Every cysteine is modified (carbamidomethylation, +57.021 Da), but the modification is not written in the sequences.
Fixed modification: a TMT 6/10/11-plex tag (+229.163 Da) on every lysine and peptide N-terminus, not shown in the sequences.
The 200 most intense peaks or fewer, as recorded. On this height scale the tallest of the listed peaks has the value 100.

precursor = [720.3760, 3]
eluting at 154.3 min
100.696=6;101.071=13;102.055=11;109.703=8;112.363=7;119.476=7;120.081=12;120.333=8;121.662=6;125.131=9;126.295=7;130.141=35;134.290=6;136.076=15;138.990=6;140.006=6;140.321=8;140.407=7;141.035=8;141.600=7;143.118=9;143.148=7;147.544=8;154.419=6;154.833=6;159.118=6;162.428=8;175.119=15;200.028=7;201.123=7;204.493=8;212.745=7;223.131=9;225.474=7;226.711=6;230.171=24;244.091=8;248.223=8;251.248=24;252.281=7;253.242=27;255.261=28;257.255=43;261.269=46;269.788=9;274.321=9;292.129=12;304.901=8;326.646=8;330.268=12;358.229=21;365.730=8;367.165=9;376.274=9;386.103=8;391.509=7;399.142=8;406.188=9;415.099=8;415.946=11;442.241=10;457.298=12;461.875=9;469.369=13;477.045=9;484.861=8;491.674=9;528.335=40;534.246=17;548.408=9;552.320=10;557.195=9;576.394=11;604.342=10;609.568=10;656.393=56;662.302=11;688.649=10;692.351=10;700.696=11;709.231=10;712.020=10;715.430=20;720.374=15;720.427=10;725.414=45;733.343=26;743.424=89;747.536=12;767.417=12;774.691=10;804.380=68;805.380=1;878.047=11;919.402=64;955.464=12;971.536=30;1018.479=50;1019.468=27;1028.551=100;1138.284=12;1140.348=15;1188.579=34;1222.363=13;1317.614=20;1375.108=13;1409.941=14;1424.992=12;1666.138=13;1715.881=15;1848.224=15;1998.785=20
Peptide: QVAQSVEGIVDAAQQACR (secure)
Modified residues: only the fixed ones
Precursor mass error: +2.7 ppm
Backbone bonds with an ion: 16 of 17
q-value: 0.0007
Protein match: Talin (MGAL_10B081162, A0A8B6F0P5)
Residues: 756-773
Species: Mytilus galloprovincialis
Residues the ladder does not order: A16-C17
Explained peaks: 175.119 -> y1; 406.188 -> y3; 534.246 -> y4; 662.302 -> y5; 733.343 -> y6; 804.380 -> y7; 919.402 -> y8; 1018.479 -> y9; 1188.579 -> y11; 1317.614 -> y12; 358.229 -> b1; 457.298 -> b2; 528.335 -> b3; 656.393 -> b4; 743.424 -> b5; 971.536 -> b7; 1028.551 -> b8; 725.414 -> b5-H2O; 715.430 -> a5; 720.374 -> p³⁺; 101.071 -> imm. Q; 102.055 -> imm. E; 230.171 -> tag ion; 130.141 -> reporter; 805.380 -> y7 isotope

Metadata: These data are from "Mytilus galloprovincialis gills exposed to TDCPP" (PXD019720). Sample from Mytilus galloprovincialis. Sample conditions: run type: fraction series; material: gills; mixed conditions: control, solvent control (acetone) and TDCPP 10 µg/L at 7 and 28 days; extract: high pH reversed-phase peptide fraction; fraction: fraction 4. Enzyme: trypsin. Acquired on LTQ Orbitrap Elite.